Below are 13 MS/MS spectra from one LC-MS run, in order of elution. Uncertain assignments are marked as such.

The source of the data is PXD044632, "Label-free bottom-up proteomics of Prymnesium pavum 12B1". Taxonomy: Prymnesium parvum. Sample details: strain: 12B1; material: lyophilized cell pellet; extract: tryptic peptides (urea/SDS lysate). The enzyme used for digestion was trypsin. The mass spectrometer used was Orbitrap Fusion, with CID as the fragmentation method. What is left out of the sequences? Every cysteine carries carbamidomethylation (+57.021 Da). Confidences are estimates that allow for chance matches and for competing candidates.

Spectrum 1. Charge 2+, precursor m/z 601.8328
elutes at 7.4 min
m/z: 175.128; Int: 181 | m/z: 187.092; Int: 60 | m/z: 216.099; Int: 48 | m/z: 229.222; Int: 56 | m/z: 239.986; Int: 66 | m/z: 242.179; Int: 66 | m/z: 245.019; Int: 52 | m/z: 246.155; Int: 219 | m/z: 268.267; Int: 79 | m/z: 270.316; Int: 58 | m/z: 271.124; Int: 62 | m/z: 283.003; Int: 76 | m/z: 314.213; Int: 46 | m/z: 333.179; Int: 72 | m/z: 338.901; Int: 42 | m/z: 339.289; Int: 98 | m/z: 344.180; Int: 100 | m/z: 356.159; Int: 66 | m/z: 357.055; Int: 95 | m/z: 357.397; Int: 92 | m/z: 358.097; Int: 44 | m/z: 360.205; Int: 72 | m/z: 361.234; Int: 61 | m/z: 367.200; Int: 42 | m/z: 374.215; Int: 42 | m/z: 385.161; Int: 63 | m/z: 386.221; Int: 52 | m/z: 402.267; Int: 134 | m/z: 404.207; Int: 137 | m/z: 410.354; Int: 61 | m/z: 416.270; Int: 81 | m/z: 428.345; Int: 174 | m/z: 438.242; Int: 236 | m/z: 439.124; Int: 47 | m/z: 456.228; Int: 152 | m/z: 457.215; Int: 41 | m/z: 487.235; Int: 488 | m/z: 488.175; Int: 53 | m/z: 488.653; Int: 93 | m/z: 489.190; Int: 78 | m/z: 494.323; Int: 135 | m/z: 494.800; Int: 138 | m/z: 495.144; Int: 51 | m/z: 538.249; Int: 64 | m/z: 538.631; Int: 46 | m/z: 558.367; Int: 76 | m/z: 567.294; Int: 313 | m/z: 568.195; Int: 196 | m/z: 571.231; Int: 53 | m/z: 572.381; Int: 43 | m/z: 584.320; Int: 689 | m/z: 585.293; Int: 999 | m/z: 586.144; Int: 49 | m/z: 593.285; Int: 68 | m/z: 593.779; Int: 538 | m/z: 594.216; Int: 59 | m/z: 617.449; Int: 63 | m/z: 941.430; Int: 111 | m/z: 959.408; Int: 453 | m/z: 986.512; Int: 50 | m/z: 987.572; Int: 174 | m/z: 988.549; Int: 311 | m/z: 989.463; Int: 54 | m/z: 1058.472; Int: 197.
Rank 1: WATQSAAKLAR
Conf.: medium
Marked peaks:
y2+	246.155
b4+	487.235
y5+	558.367

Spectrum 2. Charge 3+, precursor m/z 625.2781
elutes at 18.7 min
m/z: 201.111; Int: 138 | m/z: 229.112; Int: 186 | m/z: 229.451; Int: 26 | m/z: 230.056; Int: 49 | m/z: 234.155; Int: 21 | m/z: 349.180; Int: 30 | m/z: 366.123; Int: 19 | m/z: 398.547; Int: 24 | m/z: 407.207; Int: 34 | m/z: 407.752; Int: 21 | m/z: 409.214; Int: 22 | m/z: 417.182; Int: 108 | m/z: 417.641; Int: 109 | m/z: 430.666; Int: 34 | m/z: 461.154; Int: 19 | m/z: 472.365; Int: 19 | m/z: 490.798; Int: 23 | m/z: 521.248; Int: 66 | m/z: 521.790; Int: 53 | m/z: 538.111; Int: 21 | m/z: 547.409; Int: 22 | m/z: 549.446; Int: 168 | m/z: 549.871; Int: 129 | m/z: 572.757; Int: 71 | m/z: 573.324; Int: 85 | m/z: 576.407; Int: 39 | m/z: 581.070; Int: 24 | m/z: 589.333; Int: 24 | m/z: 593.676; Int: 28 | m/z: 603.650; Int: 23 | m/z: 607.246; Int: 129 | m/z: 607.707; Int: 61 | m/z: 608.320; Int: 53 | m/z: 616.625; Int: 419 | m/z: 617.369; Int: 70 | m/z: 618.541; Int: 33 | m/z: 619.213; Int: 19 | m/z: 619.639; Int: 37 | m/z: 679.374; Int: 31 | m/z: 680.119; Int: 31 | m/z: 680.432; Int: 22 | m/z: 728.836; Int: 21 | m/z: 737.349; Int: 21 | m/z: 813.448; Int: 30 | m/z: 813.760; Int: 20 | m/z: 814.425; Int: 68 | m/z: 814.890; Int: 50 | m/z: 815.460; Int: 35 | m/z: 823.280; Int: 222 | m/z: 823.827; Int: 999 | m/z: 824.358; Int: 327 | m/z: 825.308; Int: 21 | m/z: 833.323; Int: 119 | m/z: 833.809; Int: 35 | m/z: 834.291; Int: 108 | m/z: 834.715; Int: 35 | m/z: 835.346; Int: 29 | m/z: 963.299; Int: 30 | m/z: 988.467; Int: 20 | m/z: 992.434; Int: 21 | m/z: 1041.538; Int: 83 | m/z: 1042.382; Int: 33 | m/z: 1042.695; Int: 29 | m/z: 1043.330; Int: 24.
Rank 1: VEPTKNDGAEPEEDESK
Conf.: low
Marked peaks:
b2+	229.112
b4-H2O+	409.214
y7++	417.182
b10++	521.248
y5+	607.246
b8-NH3+	824.358
y7+	833.323

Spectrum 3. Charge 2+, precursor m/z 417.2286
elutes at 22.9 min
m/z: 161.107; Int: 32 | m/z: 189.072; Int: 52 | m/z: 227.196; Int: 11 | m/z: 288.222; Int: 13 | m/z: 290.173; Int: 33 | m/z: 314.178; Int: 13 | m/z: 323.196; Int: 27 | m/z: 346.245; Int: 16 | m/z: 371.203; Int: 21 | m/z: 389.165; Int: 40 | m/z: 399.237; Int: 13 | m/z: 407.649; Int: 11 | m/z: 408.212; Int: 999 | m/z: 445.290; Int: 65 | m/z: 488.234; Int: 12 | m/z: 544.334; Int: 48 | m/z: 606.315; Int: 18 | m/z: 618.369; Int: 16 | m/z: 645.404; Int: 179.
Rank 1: GMTVQGLK
Conf.: low
Lower-ranked matches: GMTVVQAK - very low
Marked peaks (top candidate):
b2+	189.072
y6++	323.196
precursor-H2O++	408.212
y4+	445.290
y5+	544.334
y6+	645.404

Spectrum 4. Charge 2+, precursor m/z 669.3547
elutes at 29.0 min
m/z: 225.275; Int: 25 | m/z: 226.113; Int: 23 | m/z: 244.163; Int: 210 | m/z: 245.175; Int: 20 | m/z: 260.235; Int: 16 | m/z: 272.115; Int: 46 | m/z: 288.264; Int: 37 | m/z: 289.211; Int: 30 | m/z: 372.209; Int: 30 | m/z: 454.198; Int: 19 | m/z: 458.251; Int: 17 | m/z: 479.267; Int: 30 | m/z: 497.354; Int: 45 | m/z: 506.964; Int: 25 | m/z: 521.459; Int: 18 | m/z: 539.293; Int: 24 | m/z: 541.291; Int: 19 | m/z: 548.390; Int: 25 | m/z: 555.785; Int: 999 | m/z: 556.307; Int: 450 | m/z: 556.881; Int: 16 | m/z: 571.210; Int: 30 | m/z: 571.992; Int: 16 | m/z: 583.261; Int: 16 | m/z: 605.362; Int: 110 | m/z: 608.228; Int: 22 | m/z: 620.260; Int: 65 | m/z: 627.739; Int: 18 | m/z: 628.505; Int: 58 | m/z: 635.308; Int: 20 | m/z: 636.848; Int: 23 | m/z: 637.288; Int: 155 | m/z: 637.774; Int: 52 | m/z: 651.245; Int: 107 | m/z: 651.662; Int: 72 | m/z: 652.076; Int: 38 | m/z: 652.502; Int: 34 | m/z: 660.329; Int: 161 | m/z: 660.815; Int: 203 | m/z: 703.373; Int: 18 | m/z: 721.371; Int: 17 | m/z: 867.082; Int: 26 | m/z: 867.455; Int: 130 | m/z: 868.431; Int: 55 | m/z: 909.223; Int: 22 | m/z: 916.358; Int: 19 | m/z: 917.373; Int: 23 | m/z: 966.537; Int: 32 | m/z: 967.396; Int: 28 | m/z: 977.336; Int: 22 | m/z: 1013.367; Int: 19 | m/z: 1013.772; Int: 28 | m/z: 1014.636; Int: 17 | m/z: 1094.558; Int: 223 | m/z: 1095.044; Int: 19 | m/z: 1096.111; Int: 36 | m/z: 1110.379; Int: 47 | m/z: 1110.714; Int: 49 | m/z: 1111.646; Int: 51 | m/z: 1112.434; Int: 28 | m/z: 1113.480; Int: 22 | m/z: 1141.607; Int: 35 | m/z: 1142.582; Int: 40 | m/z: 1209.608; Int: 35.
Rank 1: KVPPPAPYEDPK
Conf.: fairly high
Marked peaks:
y2+	244.163
y10++	555.785
precursor-H2O++	660.329
b10+	1094.558
y11+	1209.608

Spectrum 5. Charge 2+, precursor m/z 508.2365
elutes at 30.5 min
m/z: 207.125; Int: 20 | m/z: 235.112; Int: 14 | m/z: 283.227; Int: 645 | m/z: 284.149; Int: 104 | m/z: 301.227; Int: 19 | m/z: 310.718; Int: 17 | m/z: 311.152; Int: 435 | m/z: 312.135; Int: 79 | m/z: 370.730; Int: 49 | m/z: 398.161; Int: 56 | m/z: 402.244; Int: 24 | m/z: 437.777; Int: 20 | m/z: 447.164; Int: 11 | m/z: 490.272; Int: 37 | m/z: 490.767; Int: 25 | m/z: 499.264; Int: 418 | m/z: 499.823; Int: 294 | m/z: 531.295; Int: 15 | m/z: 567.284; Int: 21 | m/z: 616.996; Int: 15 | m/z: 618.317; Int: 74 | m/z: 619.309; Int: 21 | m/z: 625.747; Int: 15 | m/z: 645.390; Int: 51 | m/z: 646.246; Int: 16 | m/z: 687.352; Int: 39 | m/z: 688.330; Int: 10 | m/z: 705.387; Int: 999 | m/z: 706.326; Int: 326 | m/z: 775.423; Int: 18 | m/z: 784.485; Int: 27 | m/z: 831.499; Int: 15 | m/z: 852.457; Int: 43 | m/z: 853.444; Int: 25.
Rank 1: YFSSETGPK
Conf.: fairly high
Marked peaks:
b3+	398.161
y4+	402.244
y5+	531.295
y6+	618.317
y7-H2O+	687.352
y7-NH3+	688.330

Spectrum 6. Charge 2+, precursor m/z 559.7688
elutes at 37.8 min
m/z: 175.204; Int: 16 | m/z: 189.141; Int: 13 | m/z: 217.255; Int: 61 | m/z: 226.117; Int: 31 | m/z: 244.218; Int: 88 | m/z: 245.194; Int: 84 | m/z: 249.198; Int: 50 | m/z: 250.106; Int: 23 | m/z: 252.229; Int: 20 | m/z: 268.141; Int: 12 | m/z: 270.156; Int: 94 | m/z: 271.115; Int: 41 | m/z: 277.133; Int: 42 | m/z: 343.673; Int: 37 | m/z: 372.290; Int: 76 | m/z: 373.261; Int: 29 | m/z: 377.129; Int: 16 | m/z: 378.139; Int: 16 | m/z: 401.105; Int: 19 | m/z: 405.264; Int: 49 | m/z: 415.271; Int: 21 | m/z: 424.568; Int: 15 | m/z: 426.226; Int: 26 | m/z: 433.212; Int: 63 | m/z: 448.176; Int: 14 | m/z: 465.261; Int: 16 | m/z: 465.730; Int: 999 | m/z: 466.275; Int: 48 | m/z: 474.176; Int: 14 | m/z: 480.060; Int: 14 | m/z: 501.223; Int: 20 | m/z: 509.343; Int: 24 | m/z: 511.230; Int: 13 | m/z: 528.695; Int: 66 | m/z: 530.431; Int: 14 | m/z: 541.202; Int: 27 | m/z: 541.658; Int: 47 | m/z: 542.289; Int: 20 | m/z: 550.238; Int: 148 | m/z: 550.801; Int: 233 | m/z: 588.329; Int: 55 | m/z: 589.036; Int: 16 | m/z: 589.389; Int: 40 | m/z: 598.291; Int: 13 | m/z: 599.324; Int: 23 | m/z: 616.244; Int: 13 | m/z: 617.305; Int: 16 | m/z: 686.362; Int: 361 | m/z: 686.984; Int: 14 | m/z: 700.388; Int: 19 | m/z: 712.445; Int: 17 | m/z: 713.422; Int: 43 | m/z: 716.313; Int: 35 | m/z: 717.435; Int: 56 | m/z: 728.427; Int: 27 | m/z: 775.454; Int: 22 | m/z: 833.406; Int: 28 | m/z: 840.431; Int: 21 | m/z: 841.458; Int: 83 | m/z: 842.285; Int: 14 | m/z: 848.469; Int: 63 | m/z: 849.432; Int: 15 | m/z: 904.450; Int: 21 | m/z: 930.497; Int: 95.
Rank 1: TSPFPYGGHR
Conf.: fairly high
Marked peaks:
b3-H2O+	268.141
y6++	343.673
y4+	426.226
b4+	433.212
y8++	465.730
y6+	686.362
y7+	833.406

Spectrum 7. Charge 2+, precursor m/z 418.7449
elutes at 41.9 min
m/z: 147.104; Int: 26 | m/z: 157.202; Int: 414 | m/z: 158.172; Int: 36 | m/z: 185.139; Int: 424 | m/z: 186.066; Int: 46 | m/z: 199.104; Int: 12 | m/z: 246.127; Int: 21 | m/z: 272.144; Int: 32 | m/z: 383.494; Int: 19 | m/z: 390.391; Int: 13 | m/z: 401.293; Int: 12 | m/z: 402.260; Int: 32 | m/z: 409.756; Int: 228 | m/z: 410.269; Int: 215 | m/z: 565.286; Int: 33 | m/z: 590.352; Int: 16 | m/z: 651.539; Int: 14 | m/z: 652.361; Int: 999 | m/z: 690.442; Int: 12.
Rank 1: AISYGVVK
Conf.: fairly high
Marked peaks:
y4+	402.260
precursor-H2O++	409.756
y6+	652.361

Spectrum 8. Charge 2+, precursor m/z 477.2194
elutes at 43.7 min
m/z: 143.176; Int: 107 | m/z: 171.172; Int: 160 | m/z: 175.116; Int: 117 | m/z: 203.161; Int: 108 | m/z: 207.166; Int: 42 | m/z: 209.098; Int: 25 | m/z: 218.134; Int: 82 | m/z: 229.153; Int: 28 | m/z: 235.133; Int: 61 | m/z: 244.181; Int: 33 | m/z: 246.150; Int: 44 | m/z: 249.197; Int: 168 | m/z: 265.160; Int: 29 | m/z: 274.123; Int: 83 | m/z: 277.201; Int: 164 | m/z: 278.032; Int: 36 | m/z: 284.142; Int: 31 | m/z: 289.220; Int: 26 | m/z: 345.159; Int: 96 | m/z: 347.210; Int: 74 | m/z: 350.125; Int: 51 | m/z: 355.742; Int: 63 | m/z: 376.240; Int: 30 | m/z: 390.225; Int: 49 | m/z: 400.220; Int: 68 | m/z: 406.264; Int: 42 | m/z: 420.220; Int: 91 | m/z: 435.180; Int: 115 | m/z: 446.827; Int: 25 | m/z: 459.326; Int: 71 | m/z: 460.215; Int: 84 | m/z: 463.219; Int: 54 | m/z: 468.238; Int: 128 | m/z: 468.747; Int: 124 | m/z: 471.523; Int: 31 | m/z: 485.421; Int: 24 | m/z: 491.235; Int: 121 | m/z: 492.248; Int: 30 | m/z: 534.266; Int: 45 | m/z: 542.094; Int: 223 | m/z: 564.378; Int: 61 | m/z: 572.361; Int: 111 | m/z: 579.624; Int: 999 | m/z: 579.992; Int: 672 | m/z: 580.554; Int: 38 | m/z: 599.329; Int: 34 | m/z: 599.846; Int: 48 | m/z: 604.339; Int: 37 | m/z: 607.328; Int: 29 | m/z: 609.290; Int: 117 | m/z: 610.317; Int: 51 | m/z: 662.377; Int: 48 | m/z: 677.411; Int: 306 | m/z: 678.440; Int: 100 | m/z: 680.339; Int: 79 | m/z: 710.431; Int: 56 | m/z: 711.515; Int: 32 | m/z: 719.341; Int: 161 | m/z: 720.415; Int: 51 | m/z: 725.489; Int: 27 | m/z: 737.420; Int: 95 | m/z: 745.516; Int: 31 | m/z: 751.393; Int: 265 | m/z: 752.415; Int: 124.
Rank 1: AMAAMMTAR
Conf.: fairly high
Marked peaks:
y1+	175.116
y2+	246.150
b3+	274.123
b4+	345.159
y3+	347.210
y5+	609.290
y6+	680.339

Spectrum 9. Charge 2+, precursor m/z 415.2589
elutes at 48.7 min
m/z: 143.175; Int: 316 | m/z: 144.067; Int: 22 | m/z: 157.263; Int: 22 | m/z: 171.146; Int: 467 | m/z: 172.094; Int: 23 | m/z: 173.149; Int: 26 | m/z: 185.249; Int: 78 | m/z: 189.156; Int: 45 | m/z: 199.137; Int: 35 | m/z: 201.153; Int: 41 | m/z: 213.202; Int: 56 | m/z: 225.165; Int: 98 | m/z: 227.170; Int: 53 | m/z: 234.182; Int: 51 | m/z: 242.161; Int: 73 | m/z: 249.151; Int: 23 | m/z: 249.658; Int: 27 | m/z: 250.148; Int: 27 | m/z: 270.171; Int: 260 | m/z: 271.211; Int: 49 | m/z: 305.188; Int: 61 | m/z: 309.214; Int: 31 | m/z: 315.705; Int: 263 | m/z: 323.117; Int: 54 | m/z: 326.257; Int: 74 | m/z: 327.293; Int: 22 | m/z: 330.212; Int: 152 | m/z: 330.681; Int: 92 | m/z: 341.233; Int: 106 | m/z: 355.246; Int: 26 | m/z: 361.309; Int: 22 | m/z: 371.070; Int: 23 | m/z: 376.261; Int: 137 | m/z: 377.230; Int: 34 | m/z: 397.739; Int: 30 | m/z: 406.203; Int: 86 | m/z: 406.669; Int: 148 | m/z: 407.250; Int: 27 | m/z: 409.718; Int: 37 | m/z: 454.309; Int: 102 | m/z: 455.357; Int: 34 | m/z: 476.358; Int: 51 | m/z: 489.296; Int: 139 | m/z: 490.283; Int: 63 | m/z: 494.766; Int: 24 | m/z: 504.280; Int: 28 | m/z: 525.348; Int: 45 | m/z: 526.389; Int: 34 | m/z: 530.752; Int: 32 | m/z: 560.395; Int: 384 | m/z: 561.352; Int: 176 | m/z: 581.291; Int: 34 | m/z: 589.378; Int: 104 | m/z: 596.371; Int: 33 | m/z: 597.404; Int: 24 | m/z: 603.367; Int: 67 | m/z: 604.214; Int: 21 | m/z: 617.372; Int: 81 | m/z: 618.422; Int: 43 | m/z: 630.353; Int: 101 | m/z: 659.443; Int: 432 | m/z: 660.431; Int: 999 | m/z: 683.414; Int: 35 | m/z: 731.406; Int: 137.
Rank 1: GLVALAASK
Conf.: fairly high
Marked peaks:
b3+	270.171
y3+	305.188
y7++	330.212
b4+	341.233
b5+	454.309
y5+	489.296
b6+	525.348
b7+	596.371
b8+	683.414

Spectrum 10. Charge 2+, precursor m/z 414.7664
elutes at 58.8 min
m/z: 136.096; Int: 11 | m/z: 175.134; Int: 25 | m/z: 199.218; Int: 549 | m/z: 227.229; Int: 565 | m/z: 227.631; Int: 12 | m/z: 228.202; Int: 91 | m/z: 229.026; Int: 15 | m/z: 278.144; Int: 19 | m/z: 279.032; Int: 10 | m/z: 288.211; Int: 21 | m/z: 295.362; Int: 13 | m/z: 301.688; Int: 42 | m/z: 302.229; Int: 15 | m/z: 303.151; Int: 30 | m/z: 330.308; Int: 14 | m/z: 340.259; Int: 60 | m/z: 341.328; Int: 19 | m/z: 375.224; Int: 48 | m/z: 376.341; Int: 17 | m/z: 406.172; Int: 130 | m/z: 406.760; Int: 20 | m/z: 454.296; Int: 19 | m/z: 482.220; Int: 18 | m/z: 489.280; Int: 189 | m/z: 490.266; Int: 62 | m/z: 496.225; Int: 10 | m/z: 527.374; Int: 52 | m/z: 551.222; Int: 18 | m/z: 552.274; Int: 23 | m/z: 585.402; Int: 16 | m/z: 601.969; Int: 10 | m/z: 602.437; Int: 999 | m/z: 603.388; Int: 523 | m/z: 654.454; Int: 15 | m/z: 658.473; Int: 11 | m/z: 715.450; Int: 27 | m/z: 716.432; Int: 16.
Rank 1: LIINSIR
Conf.: low
Lower-ranked matches: LLLNSLR - low
Marked peaks (top candidate):
y2+	288.211
y5++	301.688
b3+	340.259
y3+	375.224
b4+	454.296
y4+	489.280
y6+	715.450

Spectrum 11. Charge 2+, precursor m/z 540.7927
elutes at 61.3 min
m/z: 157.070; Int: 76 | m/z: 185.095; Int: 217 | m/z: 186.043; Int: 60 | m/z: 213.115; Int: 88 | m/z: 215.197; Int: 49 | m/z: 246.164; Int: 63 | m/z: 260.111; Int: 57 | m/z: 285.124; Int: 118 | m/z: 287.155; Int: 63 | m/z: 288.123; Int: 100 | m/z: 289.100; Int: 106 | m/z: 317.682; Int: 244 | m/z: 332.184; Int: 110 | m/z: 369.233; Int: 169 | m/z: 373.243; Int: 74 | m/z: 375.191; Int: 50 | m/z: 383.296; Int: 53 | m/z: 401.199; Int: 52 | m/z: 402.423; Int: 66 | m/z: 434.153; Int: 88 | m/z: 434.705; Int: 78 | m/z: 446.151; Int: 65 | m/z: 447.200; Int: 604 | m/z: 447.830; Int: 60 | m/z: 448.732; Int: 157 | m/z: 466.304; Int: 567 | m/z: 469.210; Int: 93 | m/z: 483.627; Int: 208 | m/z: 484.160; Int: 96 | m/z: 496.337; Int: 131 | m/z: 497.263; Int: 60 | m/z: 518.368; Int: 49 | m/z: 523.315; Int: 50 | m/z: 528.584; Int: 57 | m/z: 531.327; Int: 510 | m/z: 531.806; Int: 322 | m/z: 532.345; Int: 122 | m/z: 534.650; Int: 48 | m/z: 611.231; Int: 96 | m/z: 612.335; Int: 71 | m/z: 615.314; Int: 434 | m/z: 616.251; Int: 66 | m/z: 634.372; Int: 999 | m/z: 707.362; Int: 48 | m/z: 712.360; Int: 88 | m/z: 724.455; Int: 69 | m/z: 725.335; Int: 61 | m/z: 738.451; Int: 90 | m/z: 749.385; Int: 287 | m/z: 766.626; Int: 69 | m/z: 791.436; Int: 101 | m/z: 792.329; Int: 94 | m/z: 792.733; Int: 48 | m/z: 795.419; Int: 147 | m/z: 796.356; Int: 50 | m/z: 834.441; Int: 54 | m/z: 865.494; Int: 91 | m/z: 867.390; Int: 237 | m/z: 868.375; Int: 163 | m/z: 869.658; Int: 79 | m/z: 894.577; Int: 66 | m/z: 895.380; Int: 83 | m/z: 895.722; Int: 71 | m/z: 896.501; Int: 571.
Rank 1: AIFDPAPPPR
Conf.: high
Marked peaks:
y6++	317.682
b3+	332.184
y3+	369.233
y7++	375.191
y8++	448.732
precursor-H2O++	531.806
b6+	615.314
y6+	634.372
b7+	712.360
y7+	749.385
b8-H2O+	791.436

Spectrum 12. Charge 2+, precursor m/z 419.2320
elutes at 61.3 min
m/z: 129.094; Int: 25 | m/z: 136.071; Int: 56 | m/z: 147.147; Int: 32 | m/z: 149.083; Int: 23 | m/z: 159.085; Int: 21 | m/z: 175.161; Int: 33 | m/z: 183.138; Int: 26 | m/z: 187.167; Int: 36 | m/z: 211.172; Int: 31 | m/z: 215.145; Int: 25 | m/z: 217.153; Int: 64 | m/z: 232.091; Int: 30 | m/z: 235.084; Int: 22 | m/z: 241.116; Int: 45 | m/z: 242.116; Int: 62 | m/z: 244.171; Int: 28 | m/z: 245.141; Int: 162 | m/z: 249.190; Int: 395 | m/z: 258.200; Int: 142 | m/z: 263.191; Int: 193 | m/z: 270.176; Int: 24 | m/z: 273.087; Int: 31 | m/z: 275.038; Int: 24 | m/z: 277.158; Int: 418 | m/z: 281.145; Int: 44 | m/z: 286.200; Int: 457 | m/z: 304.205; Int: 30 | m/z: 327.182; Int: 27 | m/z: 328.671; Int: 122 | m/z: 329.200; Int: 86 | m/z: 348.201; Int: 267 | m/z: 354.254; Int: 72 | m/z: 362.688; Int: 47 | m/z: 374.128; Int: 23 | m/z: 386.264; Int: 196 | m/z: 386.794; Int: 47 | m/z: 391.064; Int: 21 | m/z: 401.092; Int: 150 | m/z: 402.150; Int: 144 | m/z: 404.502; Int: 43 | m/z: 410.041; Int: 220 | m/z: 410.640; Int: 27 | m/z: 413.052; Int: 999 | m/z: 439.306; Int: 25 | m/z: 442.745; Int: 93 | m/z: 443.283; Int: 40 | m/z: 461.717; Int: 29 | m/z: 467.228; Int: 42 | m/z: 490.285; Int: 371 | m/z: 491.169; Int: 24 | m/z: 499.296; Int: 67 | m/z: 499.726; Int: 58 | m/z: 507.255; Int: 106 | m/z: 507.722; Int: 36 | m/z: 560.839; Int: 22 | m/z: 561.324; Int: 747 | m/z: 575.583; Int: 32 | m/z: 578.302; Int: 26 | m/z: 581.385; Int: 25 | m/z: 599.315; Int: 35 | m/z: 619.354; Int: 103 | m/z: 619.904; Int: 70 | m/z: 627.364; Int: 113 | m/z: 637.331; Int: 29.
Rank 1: not identified

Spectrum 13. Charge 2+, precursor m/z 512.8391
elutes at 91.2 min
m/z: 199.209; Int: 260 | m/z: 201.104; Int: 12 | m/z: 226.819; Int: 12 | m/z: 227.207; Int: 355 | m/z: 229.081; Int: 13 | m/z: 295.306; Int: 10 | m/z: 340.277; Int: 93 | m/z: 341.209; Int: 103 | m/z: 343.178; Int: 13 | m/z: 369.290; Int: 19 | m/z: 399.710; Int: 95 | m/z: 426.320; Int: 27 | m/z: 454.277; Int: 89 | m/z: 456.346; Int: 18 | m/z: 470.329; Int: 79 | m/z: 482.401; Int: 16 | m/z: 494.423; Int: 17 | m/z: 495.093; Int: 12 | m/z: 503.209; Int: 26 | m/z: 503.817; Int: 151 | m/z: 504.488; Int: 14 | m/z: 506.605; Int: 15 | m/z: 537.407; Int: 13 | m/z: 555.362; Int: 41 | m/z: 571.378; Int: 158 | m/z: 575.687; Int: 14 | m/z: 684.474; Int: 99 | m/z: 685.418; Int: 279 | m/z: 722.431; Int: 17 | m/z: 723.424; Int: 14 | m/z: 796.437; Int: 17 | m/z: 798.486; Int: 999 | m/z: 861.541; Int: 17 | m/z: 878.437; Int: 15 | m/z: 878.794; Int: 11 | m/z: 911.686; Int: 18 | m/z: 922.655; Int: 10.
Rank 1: IINLTPLIK
Conf.: high
Marked peaks:
b3+	341.209
y4+	470.329
precursor-H2O++	503.817
b5+	555.362
y5+	571.378
y6+	684.474
y7+	798.486
b8-NH3+	861.541